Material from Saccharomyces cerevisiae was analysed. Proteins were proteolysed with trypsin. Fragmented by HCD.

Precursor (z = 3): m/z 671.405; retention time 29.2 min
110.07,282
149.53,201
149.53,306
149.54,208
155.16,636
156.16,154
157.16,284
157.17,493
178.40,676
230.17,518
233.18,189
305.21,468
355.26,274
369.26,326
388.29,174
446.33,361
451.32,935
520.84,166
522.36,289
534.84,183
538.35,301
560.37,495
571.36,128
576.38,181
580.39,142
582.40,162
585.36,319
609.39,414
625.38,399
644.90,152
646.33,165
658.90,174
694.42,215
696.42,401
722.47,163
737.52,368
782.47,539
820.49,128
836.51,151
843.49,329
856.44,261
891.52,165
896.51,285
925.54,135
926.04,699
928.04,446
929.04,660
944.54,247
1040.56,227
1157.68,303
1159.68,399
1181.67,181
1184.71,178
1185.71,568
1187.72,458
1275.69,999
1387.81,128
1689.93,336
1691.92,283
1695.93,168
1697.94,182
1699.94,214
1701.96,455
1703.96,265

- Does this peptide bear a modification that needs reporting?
  Yes. Reportable: a TMTpro tag on the N-terminus, a TMTpro tag on K1 and a TMTpro tag on K10.

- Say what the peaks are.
  451.32 [y1], 538.35 [y2], 625.38 [y3], 696.42 [y4], 843.49 [y5], 944.54 [y6], 1275.69 [y9], 737.52 [b1], 369.26 [b1²⁺], 534.84 [b4²⁺], 585.36 [b5²⁺], 658.90 [b6²⁺], 1387.81 [b7], 694.42 [b7²⁺], 305.21 [intact tag]

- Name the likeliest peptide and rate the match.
  - (+304.21)-K(+304.21)PSFTFASSK(+304.21) - 99%

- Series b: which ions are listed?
  b1, b4, b5, b6 and b7.

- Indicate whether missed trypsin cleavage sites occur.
  No missed sites.

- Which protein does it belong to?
  Nucleoporin NUP1 (NUP1, P20676), residues 654 to 663.